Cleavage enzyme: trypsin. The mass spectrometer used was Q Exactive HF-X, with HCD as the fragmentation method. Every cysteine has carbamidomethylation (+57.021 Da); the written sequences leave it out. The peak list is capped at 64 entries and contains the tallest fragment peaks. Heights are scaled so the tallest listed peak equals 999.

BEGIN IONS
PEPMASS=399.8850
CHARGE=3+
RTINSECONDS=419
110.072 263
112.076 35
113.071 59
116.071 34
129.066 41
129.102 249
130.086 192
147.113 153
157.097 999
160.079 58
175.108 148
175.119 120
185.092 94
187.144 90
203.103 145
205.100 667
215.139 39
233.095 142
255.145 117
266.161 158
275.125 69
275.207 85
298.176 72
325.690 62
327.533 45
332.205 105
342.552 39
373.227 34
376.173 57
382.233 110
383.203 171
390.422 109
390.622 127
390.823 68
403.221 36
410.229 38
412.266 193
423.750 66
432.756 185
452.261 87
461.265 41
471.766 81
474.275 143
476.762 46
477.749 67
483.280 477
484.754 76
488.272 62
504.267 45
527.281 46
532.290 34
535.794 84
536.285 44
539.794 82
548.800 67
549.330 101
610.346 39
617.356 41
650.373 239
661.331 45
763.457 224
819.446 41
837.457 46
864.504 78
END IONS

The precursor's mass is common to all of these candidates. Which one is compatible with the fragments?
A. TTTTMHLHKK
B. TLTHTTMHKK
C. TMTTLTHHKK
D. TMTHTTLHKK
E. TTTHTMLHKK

Final answer: C, TMTTLTHHKK. b and y ion matches: 5 for A, 5 for B, 13 for C, 8 for D and 5 for E.

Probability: 0.99
Annotated peaks: 147.113 = y1 +K, 275.207 = y2 +K, 412.266 = y3 +H, 549.330 = y4 +H, 650.373 = y5 +T, 325.690 = y5 2+, 763.457 = y6 +L, 382.233 = y6 2+, 864.504 = y7 +T, 432.756 = y7 2+, 483.280 = y8 2+ +T, 548.800 = y9 2+ +M, 233.095 = b2 +TM, 129.102 = y1-H2O, 130.086 = y1-NH3, 373.227 = y6-H2O 2+, 423.750 = y7-H2O 2+, 474.275 = y8-H2O 2+, 539.794 = y9-H2O 2+, 205.100 = a2, 175.108 = internal-TT-CO, 185.092 = internal-TT-H2O, 187.144 = internal-TL-CO, 203.103 = internal-TT, 215.139 = internal-TL, 266.161 = internal-HK, 275.125 = internal-HH, 376.173 = internal-THH, 403.221 = internal-HHK, 504.267 = internal-THHK, 110.072 = H immonium